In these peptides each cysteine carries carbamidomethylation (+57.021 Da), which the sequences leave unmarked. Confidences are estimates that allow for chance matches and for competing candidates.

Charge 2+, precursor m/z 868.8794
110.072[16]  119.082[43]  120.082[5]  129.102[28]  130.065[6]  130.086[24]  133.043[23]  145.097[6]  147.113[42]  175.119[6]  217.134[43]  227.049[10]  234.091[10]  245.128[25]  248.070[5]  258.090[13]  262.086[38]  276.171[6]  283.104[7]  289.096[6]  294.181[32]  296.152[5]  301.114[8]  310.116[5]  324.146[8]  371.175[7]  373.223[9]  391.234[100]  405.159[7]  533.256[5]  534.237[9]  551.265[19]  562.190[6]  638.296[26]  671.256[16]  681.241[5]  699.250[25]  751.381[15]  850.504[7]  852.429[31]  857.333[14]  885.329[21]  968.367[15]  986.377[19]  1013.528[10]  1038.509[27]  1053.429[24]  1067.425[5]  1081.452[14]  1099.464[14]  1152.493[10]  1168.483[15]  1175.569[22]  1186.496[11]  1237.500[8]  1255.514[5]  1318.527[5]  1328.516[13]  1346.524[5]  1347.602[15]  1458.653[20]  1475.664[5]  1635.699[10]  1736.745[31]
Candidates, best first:
1) TCQGDHWTLSCPFK [firm]
Backbone bonds with an ion: 11 of 13
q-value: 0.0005
What each peak is: 147.113 -> y1, 294.181 -> y2, 391.234 -> y3, 551.265 -> y4, 638.296 -> y5, 751.381 -> y6, 852.429 -> y7, 1038.509 -> y8, 1175.569 -> y9, 1475.664 -> y12, 1635.699 -> y13, 262.086 -> b2, 562.190 -> b5, 699.250 -> b6, 885.329 -> b7, 986.377 -> b8, 1099.464 -> b9, 1186.496 -> b10, 1346.524 -> b11, 129.102 -> y1-H2O, 130.086 -> y1-NH3, 276.171 -> y2-H2O, 373.223 -> y3-H2O, 533.256 -> y4-H2O, 534.237 -> y4-NH3, 1458.653 -> y12-NH3, 681.241 -> b6-H2O, 968.367 -> b8-H2O, 1081.452 -> b9-H2O, 1168.483 -> b10-H2O, 1328.516 -> b11-H2O, 234.091 -> a2, 671.256 -> a6, 857.333 -> a7, 1318.527 -> a11, 1736.745 -> prec, 217.134 -> internal PF-CO, 245.128 -> internal PF, 248.070 -> internal SC, 258.090 -> internal CP, 289.096 -> internal CQ, 296.152 -> internal HW-CO, 301.114 -> internal QGD, 310.116 -> internal GDH, 324.146 -> internal HW, 405.159 -> internal CPF, 110.072 -> Imm-H, 120.082 -> Imm-F, 133.043 -> Imm-C(cam)

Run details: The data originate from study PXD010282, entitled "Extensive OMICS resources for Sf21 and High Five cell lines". Species in the dataset: Spodoptera frugiperda and Trichoplusia ni. Experimental condition: strain: Sf21; material: cells; extract: tryptic peptides, high pH reversed-phase prefractionated; method: MaxQuant Andromeda peak list, HCD FTMS. Proteolysis was carried out with trypsin. The peak lists were processed by MaxQuant, which moves fragments of known charge to their 1+ m/z.